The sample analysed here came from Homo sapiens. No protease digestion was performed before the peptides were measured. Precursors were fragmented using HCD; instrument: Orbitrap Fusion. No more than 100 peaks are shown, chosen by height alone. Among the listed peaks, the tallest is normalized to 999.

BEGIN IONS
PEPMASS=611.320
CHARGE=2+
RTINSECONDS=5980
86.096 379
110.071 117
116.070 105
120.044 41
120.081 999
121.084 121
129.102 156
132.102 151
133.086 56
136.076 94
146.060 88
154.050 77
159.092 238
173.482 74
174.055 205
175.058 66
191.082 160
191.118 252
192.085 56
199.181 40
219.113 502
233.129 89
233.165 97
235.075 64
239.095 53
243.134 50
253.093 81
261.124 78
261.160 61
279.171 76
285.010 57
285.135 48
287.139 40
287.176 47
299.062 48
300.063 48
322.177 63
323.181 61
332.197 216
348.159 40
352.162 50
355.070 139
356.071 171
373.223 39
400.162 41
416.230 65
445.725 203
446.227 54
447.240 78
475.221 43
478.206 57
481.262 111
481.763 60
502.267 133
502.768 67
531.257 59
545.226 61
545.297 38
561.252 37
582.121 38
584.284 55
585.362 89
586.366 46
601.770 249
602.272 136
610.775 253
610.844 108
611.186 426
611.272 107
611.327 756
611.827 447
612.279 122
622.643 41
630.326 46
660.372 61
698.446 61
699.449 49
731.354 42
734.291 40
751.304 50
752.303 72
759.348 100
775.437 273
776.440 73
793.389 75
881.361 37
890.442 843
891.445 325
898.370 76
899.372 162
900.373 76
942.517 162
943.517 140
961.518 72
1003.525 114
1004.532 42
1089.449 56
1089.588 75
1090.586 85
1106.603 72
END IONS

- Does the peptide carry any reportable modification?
  No, nothing to report.

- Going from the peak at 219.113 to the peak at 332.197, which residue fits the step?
  The distance between the peaks is 113.084, which fits the residue mass of leucine or isoleucine (L/I), 113.084.

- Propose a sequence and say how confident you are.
  FALPYVDHFL (99%)

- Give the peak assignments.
  immonium L/I at 86.096, immonium H at 110.071, immonium F at 120.081, immonium F 13C at 121.084, y1+ at 132.102, immonium Y at 136.076, a2+ at 191.118, b2+ at 219.113, int. PY-CO at 233.129, int. DH at 253.093, int. PY at 261.124, y2-H2O+ at 261.160, y2+ at 279.171, int. HF at 285.135, b3+ at 332.197, int. VDH at 352.162, int. DHF at 400.162, y3+ at 416.230, y7++ at 445.725, y7++ 13C at 446.227, int. PYVD at 475.221, y8++ at 502.267, y8++ 13C at 502.768, y4+ at 531.257, int. PYVDH at 612.279, y5+ at 630.326, int. PYVDHF at 759.348, y6+ at 793.389, y7+ at 890.442, y7+ 13C at 891.445, y8+ at 1003.525, y8+ 13C at 1004.532

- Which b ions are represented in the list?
  b2 and b3.

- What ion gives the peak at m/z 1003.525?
  The peak at m/z 1003.525 comes from y8+, that is, the last 8 residues (LPYVDHFL), charge 1+.